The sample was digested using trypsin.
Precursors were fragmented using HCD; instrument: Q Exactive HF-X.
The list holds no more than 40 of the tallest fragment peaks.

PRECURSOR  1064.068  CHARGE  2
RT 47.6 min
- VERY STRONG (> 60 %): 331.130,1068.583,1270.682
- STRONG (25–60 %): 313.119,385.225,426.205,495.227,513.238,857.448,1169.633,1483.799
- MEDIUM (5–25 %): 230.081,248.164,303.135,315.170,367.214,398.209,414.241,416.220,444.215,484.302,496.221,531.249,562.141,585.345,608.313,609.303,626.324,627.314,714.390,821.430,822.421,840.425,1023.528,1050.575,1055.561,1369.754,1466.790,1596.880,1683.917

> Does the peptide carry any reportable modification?
No reportable modification.

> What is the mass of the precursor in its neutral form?
Taking the proton mass 1.00728 off the m/z and then multiplying by 2 gives 2126.121 Da.

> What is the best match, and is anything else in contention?
DNTISINVTTPSGIETVHTK (high)

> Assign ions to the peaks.
y10 1068.583; y12 1270.682; b3 331.130; b3-H2O 313.119; b5-H2O 513.238; y14 1483.799; b4-H2O 426.205; y11 1169.633; y3 385.225; b8 857.448; b2 230.081; b4 444.215; y16 1683.917; y13 1369.754; b5 531.249; b6-H2O 626.324; y5 585.345; y6 714.390; internal SIN 315.170; b8-NH3 840.425; y15 1596.880; parent-NH3²⁺ 1055.561; a3 303.135; internal SINV 414.241; y10-H2O 1050.575; y2 248.164; a4 416.220; b6-NH3 627.314; y3-H2O 367.214

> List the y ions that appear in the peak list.
y2, y3, y5, y6, y10, y11, y12, y13, y14, y15 and y16.

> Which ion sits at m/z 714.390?
The identity of the m/z 714.390 peak is y6: the last 6 residues (ETVHTK), charge 1+.

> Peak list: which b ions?
b2, b3, b4, b5 and b8.